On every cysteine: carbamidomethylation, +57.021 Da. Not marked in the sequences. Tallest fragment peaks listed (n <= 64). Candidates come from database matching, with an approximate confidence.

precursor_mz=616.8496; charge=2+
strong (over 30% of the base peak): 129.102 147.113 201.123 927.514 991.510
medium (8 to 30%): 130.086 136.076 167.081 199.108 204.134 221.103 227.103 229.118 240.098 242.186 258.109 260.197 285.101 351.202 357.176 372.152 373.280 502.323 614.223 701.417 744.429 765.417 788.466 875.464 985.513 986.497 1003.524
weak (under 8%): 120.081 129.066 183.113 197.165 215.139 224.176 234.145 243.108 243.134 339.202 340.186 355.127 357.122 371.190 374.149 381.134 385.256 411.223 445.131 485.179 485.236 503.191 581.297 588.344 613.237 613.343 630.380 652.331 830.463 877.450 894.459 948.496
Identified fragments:
129.102,y1-H2O
130.086,y1-NH3
147.113,y1
224.176,b2-H2O
234.145,y2
242.186,b2
581.297,y5
652.331,y6
701.417,y7-CH4SO
765.417,y7
830.463,y8-CH4SO
894.459,y8
927.514,y9-CH4SO
991.510,y9
Assignment: KLPELASM[Oxidation]LSK (confident)
Mods: oxidation on M8
Elemental formula: C54H97N13O17S
Precursor error: +0.0 ppm
Bonds covered: 7 of 10
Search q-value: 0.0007
Observed mass: 1231.685 Da
Stretches of unproven order: K1-L2, S7-L9

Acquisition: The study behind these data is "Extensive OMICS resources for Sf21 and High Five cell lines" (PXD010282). The study covers Spodoptera frugiperda and Trichoplusia ni. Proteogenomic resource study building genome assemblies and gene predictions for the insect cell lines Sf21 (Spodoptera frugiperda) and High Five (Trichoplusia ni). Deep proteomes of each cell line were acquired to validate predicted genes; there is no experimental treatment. Sample details: strain: Sf21; material: cells; extract: tryptic peptides, high pH reversed-phase prefractionated; method: MaxQuant Andromeda peak list, HCD FTMS. Protein cleavage by trypsin. Fragment m/z values are singly charged equivalents where a charge could be assigned, and as recorded otherwise.